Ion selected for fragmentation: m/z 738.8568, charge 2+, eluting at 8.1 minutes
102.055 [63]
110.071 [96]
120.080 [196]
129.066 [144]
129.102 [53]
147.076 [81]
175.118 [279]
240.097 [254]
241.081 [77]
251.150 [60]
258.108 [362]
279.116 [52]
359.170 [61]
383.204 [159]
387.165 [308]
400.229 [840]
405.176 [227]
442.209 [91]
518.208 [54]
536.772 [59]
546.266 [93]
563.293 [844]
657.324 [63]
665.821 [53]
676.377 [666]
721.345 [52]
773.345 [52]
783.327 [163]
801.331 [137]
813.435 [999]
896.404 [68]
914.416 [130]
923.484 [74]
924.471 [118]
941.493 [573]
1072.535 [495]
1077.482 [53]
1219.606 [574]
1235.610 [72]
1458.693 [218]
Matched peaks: y1 (175.118), y3 (400.229), y4 (563.293), y5 (676.377), y6 (813.435), y7 (941.493), y8 (1072.535), y8^2 (536.772), y9 (1219.606), b2 (258.108), b3 (405.176), b6 (801.331), b7 (914.416), b8 (1077.482), y3-NH3 (383.204), y4-NH3 (546.266), y7-NH3 (924.471), y10-NH3^2 (665.821), b2-H2O (240.097), b2-NH3 (241.081), b3-H2O (387.165), b4-H2O (518.208), b6-H2O (783.327), b7-H2O (896.404), a1 (102.055), HL internal (251.150), FM internal (279.116), imm. H (110.071), imm. F (120.080)
Peptide matches:
  EQFMQHLYPQR, probability 99%
Elemental formula: C66H97N19O18S
Calculated monoisotopic mass: 1475.6980 Da
Bonds covered: 8 of 10
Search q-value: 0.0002
Neutral mass: 1475.699 Da
Order taken from the database: E1-Q2, P9-Q10

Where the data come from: Sample details: material: cells. Digestion was done with trypsin. Spectrometer: Orbitrap Fusion Lumos.